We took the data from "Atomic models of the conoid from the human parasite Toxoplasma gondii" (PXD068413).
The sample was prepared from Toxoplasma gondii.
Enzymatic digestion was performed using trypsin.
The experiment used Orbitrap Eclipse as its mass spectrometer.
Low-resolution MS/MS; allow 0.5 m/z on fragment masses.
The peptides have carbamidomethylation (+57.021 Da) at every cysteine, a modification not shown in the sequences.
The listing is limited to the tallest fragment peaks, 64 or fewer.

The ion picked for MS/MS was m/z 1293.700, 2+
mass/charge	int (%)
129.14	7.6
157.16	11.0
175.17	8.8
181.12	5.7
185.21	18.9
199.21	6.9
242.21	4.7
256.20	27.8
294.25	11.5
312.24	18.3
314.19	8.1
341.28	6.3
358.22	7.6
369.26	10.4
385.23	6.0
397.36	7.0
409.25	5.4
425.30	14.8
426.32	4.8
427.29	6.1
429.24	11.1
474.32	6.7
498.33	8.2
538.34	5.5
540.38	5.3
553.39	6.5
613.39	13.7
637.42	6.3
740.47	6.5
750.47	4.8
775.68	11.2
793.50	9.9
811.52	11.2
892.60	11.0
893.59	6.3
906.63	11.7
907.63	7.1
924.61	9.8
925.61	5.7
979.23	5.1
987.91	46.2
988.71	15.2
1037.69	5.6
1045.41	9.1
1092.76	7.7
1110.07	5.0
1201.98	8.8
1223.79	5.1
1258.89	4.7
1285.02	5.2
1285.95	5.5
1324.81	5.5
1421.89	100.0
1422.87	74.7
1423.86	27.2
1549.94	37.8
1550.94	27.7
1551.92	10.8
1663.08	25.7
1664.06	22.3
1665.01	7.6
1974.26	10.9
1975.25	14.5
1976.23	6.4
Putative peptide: AIALEDPTIIKPTMAEAALYGLER
Certainty: secure
Mods: none
Bonds covered: 17 of 23
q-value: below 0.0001
Measured neutral mass: 2585.385 Da
Order not fixed by the main ion series: A1-I2, P7-T8, A15-E16, G21-E23
Peak assignments: a(2) or y(1)-H2O (157.16); y(1) (175.17); b(2) (185.21); b(3) (256.20); a(4) (341.28); b(4) (369.26); y(4) (474.32); b(5) (498.33); b(6) (613.39); y(5) (637.42); y(6) (750.47); y(14)++ (775.68); b(8)-H2O (793.50); b(8) (811.52); y(8) (892.60); y(8) M+1 (893.59); b(9)-H2O (906.63); b(9)-H2O M+1 (907.63); b(9) (924.61); b(9) M+1 (925.61); y(18)++ (987.91); b(10) (1037.69); y(19)++ (1045.41); y(10) (1092.76); y(22)++ (1201.98); y(11) (1223.79); prec-H2O++ (1285.02); y(12) (1324.81); y(13) (1421.89); y(13) M+1 (1422.87); y(14) (1549.94); y(14) M+1 (1550.94); y(15) (1663.08); y(15) M+1 (1664.06); y(18) (1974.26); y(18) M+1 (1975.25)